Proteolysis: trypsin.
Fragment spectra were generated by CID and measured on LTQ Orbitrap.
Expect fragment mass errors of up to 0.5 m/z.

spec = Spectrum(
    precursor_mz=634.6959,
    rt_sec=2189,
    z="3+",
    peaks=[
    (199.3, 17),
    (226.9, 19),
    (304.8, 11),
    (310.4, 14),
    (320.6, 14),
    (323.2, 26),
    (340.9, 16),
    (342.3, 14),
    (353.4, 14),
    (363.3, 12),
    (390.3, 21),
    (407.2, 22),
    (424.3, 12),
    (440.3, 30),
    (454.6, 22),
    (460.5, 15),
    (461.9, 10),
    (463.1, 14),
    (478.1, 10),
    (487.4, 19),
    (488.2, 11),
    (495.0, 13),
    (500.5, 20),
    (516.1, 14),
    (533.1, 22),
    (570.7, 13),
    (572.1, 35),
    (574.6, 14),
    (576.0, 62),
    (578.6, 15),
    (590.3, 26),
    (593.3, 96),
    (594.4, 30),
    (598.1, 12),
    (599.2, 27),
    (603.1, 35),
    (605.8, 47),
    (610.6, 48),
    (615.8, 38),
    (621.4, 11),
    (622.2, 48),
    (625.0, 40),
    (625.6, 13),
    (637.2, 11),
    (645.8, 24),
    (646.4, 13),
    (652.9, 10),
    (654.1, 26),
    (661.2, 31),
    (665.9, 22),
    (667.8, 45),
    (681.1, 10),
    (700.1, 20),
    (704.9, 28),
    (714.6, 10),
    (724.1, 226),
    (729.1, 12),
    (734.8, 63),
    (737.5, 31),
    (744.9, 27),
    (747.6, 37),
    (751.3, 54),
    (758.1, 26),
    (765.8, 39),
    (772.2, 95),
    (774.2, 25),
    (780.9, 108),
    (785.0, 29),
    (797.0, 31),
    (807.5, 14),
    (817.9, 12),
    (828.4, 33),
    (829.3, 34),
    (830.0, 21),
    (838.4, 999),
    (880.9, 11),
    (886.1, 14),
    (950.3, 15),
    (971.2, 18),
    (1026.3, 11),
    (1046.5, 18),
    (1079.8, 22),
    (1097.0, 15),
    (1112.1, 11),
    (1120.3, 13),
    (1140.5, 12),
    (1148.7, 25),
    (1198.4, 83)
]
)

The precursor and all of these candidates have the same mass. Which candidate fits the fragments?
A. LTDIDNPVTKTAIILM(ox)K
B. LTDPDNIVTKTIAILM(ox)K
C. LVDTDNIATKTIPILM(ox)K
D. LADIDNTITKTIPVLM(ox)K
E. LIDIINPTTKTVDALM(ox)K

Option E. Matches (b and y ions) = 4 for A, 4 for B, 2 for C, 5 for D and 12 for E.

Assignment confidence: 0.99
Labelled peaks: y3 407.2, y5 593.3, y12²⁺ 667.8, y13²⁺ 724.1, y14²⁺ 780.9, y15²⁺ 838.4, b11²⁺ 605.8, y14-H2O²⁺ 772.2, y5+i 594.4